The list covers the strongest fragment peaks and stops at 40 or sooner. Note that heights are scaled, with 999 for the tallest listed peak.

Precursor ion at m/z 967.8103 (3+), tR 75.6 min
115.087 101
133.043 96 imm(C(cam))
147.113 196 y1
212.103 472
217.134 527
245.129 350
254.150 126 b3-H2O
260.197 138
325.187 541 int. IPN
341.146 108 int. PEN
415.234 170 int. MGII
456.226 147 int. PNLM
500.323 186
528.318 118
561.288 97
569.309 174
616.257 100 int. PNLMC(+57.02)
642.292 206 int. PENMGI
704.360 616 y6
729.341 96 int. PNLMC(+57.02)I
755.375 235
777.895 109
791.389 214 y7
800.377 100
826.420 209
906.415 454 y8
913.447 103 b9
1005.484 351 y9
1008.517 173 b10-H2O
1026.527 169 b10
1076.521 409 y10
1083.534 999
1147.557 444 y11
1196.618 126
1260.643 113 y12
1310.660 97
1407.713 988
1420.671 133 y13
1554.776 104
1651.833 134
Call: ATVPENMGIIPNLMC(+57.02)IAAVDSNSQEVK
Est. probability: 0.90
Alternatives: none
Formula: C122H205N33O42S3
Precursor mass error: +0.3 ppm
Share of listed intensity explained: 49%
Protein: Protocadherin-like protein (LOC116305383, A0A6P8IZC5)
Protein positions: 677-703
Neutral mass: 2900.409 Da
Order taken from the database: A1-I9, P11-M14, N22-V26

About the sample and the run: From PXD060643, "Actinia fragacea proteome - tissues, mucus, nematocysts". Sample origin: Actinia fragacea. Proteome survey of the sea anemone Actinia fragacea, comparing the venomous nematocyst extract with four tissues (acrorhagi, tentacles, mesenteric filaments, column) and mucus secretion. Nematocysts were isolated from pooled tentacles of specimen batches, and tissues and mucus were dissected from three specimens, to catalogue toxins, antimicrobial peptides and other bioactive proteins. Conditions of this sample: extract: SDT buffer protein extract, trypsin digest. The peptides result from digestion with trypsin. The mass spectrometer used was Q Exactive HF, with HCD as the fragmentation method.